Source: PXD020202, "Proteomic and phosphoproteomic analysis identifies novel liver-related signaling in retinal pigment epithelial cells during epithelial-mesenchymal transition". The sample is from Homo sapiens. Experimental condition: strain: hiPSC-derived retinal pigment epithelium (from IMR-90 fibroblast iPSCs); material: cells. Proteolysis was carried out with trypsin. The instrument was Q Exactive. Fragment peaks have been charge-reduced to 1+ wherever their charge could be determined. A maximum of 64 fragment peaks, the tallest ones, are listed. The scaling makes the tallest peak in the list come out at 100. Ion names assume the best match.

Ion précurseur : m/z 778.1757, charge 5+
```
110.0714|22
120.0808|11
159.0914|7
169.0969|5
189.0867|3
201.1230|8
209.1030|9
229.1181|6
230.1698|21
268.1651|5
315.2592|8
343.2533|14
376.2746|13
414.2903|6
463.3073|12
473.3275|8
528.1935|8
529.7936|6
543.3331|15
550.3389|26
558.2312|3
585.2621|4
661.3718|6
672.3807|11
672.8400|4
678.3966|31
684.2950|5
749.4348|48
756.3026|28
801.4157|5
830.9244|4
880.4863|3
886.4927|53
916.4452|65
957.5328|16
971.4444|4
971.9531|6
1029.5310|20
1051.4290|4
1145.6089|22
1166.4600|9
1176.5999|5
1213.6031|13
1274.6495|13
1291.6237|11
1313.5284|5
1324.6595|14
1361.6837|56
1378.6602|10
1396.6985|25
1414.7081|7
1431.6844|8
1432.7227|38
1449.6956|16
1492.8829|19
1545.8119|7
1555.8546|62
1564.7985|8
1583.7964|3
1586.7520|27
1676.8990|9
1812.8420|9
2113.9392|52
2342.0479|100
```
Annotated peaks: 376.2746 is y1, 463.3073 is y2, 550.3389 is y3, 678.3966 is y4, 749.4348 is y5, 886.4927 is y6, 957.5328 is y7, 529.7936 is y8^2, 1145.6089 is y9, 1274.6495 is y10, 1361.6837 is y11, 1432.7227 is y12, 1545.8119 is y13, 830.9244 is y14^2, 343.2533 is b1, 414.2903 is b2, 543.3331 is b3, 672.3807 is b4, 801.4157 is b5, 916.4452 is b6, 1029.5310 is b7, 1176.5999 is b8, 1291.6237 is b9, 1378.6602 is b10, 1449.6956 is b11, 1586.7520 is b12, 1812.8420 is b14, 971.4444 is b15^2, 2113.9392 is b17, 2342.0479 is b19, 661.3718 is y4-17, 672.8400 is y11-17^2, 1414.7081 is y12-18, 1431.6844 is b11-18, 315.2592 is a1, 189.0867 is internal ST, 201.1230 is internal DL-28, 209.1030 is internal AH, 229.1181 is internal DL, 528.1935 is internal PEEGD, 110.0714 is imm(H), 120.0808 is imm(F), 230.1698 is cleaved tag, 971.9531 is b15^2+i
Possible peptides:
  [+229.1629]-LAEEEDLFDSAHPEEGDLDLASESTAHAQSSK[+229.1629] | 99%
Mods: a TMT 6/10/11-plex tag on the N-terminus and a TMT 6/10/11-plex tag on K32; Intensity explained: 78%; Cleavages seen: 29 of 31; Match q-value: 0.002; Precursor neutral mass: 3885.842 Da